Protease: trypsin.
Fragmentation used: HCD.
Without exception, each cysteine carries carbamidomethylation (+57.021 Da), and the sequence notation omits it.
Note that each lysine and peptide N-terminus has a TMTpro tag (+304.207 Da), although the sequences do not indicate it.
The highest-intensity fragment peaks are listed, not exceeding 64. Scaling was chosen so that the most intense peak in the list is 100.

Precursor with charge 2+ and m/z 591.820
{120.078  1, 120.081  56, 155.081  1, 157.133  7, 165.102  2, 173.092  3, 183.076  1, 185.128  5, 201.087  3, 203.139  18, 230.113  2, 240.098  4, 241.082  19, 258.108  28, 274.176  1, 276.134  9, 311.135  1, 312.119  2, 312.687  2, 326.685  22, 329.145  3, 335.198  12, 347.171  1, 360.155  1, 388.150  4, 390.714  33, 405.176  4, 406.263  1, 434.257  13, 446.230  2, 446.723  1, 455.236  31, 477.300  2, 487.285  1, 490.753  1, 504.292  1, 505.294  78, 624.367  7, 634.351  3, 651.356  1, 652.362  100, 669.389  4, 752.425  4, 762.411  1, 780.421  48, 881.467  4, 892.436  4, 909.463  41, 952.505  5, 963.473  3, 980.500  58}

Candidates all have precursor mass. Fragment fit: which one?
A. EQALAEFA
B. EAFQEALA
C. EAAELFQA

It is B, EAFQEALA.

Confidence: 0.99
Fragment assignments: y(2) (203.139), y(3) (274.176), b(1) (434.257), b(2) (505.294), b(3) (652.362), b(4) (780.421), b(5) (909.463), b(6) (980.500), y(2)-H2O (185.128), b(2)-H2O (487.285), b(3)-H2O (634.351), b(4)-H2O (762.411), b(5)-NH3 (892.436), b(6)-NH3 (963.473), a(1) (406.263), a(2) (477.300), a(3) (624.367), a(4) (752.425), a(5) (881.467), a(6) (952.505), int EA-CO (173.092), int EA-H2O (183.076), int EA (201.087), int QE-CO (230.113), int QE-H2O (240.098), int QE (258.108), int FQ (276.134), int QEA-H2O (311.135), int QEA (329.145), int AFQ (347.171), int FQE (405.176), immonium F (120.081)